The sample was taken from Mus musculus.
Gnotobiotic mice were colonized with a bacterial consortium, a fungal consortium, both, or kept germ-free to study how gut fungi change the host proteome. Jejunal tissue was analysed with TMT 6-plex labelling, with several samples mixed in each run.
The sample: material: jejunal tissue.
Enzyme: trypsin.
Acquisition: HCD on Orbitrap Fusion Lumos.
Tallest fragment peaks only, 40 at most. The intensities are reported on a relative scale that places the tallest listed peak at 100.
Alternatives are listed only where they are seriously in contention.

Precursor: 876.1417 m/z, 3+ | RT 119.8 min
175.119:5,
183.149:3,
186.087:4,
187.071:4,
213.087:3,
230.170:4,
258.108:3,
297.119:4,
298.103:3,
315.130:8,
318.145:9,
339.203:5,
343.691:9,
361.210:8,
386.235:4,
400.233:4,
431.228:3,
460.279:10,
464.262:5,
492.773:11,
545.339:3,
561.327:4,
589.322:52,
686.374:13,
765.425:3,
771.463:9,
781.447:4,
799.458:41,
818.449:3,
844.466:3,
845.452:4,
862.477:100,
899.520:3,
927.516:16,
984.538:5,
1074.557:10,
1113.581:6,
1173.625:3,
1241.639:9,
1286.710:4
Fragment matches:
* 175.119 = y1
* 545.339 = y5
* 765.425 = y7
* 862.477 = y8
* 1074.557 = y10
* 1173.625 = y11
* 1286.710 = y12
* 361.210 = b1
* 460.279 = b2
* 589.322 = b3
* 686.374 = b4
* 799.458 = b5
* 927.516 = b6
* 984.538 = b7
* 1113.581 = b8
* 1241.639 = b10
* 844.466 = y8-18
* 845.452 = y8-17
* 781.447 = b5-18
* 561.327 = a3
* 771.463 = a5
* 899.520 = a6
* 186.087 = int. QG
* 187.071 = int. GE
* 213.087 = int. PD
* 258.108 = int. GEA
* 297.119 = int. QGE-18
* 315.130 = int. QGE
* 318.145 = int. PGY
* 339.203 = int. PIQ
* 431.228 = int. PGYL
* 230.170 = whole tag
Sequences that fit:
#1 [+229.1629]-MVEPIQGEAGVIVPDPGYLTGVR	very strong
Modifications: a TMT 6/10/11-plex tag on the N-terminus | Formula: C115[13C]4H193N28[15N]O35S | Precursor error: -0.2 ppm | Share of listed intensity explained: 90% | Backbone bonds with an ion: 16 of 22 | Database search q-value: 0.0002 | Protein match: Ornithine aminotransferase, mitochondrial (Oat, P29758) | Protein's organism: Mus musculus | Neutral mass: 2625.403 Da | Specificity: one end was not made by the enzyme | Stretches of unproven order: A9-G10, P14-D15, G17-Y18, L19-V22